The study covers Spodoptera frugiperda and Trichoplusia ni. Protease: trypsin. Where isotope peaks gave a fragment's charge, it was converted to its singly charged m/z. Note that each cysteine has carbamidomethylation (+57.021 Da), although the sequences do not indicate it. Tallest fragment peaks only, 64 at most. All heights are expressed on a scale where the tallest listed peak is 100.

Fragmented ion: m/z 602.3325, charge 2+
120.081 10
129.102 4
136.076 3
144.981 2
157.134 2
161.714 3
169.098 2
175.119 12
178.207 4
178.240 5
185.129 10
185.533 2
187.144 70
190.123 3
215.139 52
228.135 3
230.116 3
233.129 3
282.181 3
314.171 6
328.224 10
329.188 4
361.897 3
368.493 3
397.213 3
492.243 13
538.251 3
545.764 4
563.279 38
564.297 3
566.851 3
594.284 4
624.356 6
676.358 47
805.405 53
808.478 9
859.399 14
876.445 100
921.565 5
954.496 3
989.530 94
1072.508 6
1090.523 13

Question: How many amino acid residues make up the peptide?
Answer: It contains 11 residues.

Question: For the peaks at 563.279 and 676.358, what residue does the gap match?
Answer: Subtraction gives 113.079, which matches the residue mass of leucine or isoleucine (L/I) (113.084).

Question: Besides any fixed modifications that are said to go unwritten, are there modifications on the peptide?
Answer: No, nothing to report.

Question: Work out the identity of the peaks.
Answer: 175.12 -> y1, 492.24 -> y4, 563.28 -> y5, 676.36 -> y6, 805.41 -> y7, 876.45 -> y8, 989.53 -> y9, 215.14 -> b2, 328.22 -> b3, 187.14 -> a2, 157.13 -> int(LA-CO), 185.13 -> int(LA), 314.17 -> int(LAE)

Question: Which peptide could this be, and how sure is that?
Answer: TLLAEIATSER (99%)

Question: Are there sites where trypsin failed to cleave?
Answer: Missed cleavages: none.